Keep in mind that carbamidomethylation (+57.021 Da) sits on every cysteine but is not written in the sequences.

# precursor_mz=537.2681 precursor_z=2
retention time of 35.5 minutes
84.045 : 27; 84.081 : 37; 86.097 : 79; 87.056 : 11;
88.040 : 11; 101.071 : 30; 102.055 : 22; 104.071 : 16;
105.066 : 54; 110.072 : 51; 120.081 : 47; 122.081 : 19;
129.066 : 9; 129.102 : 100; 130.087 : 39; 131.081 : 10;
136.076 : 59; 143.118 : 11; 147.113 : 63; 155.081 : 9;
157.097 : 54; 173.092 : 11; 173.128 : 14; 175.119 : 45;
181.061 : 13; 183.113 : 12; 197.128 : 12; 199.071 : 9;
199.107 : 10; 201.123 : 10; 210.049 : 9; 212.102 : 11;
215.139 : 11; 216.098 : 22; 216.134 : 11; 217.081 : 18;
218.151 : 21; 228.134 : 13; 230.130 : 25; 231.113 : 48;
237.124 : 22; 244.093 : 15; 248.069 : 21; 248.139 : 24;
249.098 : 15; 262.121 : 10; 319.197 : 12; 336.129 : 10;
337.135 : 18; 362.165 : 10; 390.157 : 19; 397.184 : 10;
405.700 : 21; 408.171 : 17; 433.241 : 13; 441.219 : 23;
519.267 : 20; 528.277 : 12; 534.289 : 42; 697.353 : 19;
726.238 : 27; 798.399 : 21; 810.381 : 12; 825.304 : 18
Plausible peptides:
- QFTYTNTAK: 0.99
PTMs: none | Chemical formula: C48H72N12O16 | Calculated monoisotopic mass: 1072.5189 Da | Precursor error: +2.5 ppm | Bonds covered: 7 of 8 | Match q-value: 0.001 | Protein: Carboxypeptidase (ctsa-2, Q94269) | Order not shown by the fragments: Q1-F2
Ions assigned: 84.05 -> imm(Q-NH3); 84.08 -> imm(K-NH3); 87.06 -> imm(N); 101.07 -> a1; 120.08 -> imm(F); 129.10 -> y1-H2O; 130.09 -> y1-NH3; 136.08 -> imm(Y); 147.11 -> y1; 201.12 -> y2-NH3; 218.15 -> y2; 248.14 -> a2; 319.20 -> y3; 433.24 -> y4; 534.29 -> y5; 697.35 -> y6; 798.40 -> y7

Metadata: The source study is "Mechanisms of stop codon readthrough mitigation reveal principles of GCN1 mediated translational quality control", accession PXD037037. The study's record names Caenorhabditis elegans and Homo sapiens. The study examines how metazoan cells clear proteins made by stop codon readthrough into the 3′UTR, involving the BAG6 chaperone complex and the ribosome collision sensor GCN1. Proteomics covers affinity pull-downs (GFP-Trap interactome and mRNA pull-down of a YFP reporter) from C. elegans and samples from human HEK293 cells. Protein cleavage by trypsin. Spectra from Q Exactive HF, fragmentation method HCD.